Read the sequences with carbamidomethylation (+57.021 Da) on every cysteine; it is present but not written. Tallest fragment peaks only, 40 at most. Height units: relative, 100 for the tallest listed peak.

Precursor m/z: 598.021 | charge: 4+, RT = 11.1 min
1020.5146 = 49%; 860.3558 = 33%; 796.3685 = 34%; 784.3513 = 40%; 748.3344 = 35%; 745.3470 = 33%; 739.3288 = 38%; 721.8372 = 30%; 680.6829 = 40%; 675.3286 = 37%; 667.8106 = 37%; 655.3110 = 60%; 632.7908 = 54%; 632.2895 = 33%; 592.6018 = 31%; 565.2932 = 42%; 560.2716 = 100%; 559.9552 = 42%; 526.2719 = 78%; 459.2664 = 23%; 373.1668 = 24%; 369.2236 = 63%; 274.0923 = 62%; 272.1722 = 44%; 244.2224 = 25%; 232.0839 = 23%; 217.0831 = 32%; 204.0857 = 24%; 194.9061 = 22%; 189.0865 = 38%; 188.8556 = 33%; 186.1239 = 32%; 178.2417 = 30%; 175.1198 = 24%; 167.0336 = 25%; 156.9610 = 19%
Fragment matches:
  189.0865 a2
  217.0831 b2
  373.1668 b7²⁺
  526.2719 y5
  632.2895 b11²⁺
  655.3110 y6
  739.3288 b13²⁺
  745.3470 b7
  748.3344 b20³⁺
  784.3513 y7
  860.3558 b8
First choice: SEGKEDVDKM(ox)QVDQEEGGHQK 90%
Modified residues: oxidation on M10
Elemental formula: C95H153N29O41S
Calculated monoisotopic mass: 2388.0499 Da
Measured neutral mass: 2388.055 Da
Residues whose order the peaks leave open: S1-E2, G3-V7, K9-Q11, V12-D13, G17-Q20

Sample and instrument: The biological source of the sample is Mus musculus. Experimental condition: strain: C57; material: sensorimotor cortex homogenate; treatment: alpha-synuclein preformed fibrils; time: 3 months post-injection; extract: phosphopeptide enrichment (PolyMAC). Protein cleavage by trypsin. Fragmentation was carried out by HCD, with Orbitrap Fusion Lumos as the instrument.